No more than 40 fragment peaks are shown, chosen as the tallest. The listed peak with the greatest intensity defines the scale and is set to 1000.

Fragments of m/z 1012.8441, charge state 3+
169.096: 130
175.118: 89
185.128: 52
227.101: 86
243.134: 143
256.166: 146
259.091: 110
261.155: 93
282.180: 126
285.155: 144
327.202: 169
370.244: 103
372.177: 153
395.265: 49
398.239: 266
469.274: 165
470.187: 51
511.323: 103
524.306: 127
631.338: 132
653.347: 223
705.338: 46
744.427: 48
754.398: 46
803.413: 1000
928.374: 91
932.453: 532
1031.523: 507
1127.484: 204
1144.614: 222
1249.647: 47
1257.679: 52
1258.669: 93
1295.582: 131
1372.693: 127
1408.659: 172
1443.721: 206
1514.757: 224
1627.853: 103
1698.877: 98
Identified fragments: 175.118: y1, 803.413: y8, 932.453: y9, 1031.523: y10, 1144.614: y11, 1257.679: y12, 1127.484: b11, 1295.582: b13, 1408.659: b14, 169.096: internal-AP, 227.101: internal-PE, 243.134: internal-LE, 259.091: internal-EE, 282.180: internal-PAL, 372.177: internal-LEE, 395.265: internal-PALL, 470.187: internal-PEQD, 524.306: internal-PALLE, 653.347: internal-PALLEE
Interpretation: GAAPEQDEDLTPALLEELLVEPGNAFAAR 0.90
Precursor mass error: +0.6 ppm
Explained intensity: 62%
Protein match: Non-ribosomal peptide synthase (SPO0849, Q5LV53)
Organism: Ruegeria pomeroyi
Precursor neutral mass: 3035.510 Da
Residues whose order the peaks leave open: G1-T11, P12-A13, L15-E17, P22-A28
Further peaks fit a co-eluting peptide: IAAAALAADDVDALLAADLGGK, charge 2, m/z 1013.05; its peaks: 185.128: b2, 256.166: b3, 261.155: y3, 327.202: b4, 398.239: b5, 511.323: b6, 631.338: y7, 744.427: y8, 1372.693: y14, 1443.721: y15, 1514.757: y16, 1627.853: y17, 1698.877: y18

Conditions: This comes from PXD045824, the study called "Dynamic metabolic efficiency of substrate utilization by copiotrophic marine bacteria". The study's record names Alteromonas macleodii and Ruegeria pomeroyi DSS-3. Conditions of this sample: strain: DSS-3; material: cells; medium: acetate. For digestion, trypsin was used. For these measurements the instrument was Orbitrap Fusion.